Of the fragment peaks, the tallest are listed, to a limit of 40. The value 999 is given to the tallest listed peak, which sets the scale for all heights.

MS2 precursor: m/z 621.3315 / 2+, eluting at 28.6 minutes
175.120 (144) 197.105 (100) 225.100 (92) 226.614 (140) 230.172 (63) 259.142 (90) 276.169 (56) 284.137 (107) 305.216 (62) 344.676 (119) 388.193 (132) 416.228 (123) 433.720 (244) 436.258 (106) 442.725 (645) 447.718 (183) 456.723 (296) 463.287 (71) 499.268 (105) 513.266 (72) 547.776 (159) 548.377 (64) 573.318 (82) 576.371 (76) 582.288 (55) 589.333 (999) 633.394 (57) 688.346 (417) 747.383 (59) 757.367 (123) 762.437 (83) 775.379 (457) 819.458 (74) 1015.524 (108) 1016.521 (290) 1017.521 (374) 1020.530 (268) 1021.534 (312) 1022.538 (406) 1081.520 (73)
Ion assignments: {"y1": 175.120, "y2-NH3": 259.142, "y2": 276.169, "intact tag": 305.216, "y4-CH4SO": 416.228, "b2": 463.287, "a3": 548.377, "b3": 576.371, "precursor-CH4SO 2+": 589.333, "b4": 633.394, "b5": 762.437, "b6": 819.458}
Proposed peptide: [TMTpro]-SAIGEGM[Oxidation]TR
Match confidence: 90%
Alternatives: none in contention
Molecular formula: C44[13C]7H89N13[15N]2O18S; Monoisotopic mass: 1240.6406 Da; Precursor error: +6.3 ppm; Matched intensity: 25%; Backbone bonds with an ion: 7 of 8; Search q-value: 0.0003; Neutral mass: 1240.648 Da; Order taken from the database: S1-A2

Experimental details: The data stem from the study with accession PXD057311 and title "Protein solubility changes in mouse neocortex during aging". The material is from Mus musculus. Cleaved with trypsin. Fragmentation: HCD; instrument: Orbitrap Exploris 480.